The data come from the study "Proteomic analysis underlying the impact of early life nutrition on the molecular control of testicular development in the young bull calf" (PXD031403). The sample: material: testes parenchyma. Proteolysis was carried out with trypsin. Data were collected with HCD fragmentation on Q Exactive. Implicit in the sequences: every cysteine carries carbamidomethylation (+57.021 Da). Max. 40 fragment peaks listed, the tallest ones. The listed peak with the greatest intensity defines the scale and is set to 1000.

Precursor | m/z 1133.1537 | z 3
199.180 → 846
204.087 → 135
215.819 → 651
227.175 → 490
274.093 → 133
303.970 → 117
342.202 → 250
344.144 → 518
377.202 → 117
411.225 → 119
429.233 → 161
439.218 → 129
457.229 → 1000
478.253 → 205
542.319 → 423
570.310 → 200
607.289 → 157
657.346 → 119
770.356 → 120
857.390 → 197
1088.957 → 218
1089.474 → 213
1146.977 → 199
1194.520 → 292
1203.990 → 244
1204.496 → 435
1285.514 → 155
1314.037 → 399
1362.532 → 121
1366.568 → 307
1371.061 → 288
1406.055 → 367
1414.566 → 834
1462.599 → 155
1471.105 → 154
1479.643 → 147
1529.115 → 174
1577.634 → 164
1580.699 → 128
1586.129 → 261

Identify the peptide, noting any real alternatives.
LLDDISNGYDDSEEGGHTLGDSSYSYETTEK
Assignment confidence: firm

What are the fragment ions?
  377.202 y3
  478.253 y4
  607.289 y5
  770.356 y6
  857.390 y7
  1194.520 y10
  1366.568 y12
  1479.643 y13
  1580.699 y14
  1088.957 y20 2+
  1203.990 y22 2+
  1285.514 y23 2+
  1314.037 y24 2+
  1371.061 y25 2+
  1414.566 y26 2+
  1471.105 y27 2+
  1586.129 y29 2+
  227.175 b2
  342.202 b3
  457.229 b4
  570.310 b5
  657.346 b6
  1462.599 y13-NH3
  1362.532 y25-NH3 2+
  1406.055 y26-NH3 2+
  1577.634 y29-NH3 2+
  439.218 b4-H2O
  1089.474 b10-NH3
  1204.496 b11-NH3
  199.180 a2
  429.233 a4
  542.319 a5
  344.144 int LDD

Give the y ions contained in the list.
y3, y4, y5, y6, y7, y10, y12, y13, y14, y20, y22, y23, y24, y25, y26, y27 and y29.

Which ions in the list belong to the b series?
b2, b3, b4, b5 and b6.

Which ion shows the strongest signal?
What appears at m/z 457.229 is b4, namely the first 4 residues (LLDD), charge 1+.

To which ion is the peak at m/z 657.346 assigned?
m/z 657.346 is due to b6, that is, the first 6 residues (LLDDIS), charge 1+.